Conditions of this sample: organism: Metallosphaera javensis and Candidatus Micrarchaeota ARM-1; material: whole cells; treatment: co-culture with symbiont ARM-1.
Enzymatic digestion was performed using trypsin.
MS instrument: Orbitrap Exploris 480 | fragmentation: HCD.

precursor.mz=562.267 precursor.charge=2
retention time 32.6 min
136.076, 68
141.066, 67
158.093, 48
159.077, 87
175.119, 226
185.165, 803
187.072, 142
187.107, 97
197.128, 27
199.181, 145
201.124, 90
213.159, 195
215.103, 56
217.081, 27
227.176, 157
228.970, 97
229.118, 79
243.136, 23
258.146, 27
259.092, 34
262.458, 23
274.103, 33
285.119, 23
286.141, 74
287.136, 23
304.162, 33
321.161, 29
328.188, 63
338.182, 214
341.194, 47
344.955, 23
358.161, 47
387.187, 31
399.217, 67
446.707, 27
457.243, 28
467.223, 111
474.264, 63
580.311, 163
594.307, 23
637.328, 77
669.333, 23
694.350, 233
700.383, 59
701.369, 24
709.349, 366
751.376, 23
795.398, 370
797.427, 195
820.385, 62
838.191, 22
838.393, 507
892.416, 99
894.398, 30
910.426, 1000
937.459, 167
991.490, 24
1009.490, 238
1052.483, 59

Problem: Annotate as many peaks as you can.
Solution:
y6	838.393
y5	709.349
y1	175.119
y2	338.182
y7	937.459
y4	580.311
b2	187.072
y3	467.223
a2	159.077
b3	286.141
immonium Y	136.076
y6-H2O	820.385
y8	1052.483
y1-NH3	158.093
internal VEE	358.161
y2-NH3	321.161
a3	258.146

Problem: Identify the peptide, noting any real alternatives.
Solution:
- ADVEEIEYR | very high, 99%

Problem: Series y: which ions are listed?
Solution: y1, y2, y3, y4, y5, y6, y7 and y8.

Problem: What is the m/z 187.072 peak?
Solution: mz=187.072; ion=b2; description=the first 2 residues (AD), charge 1+

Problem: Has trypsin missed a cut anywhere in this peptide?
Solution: Missed cleavages: none.

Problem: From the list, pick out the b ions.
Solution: b2 and b3.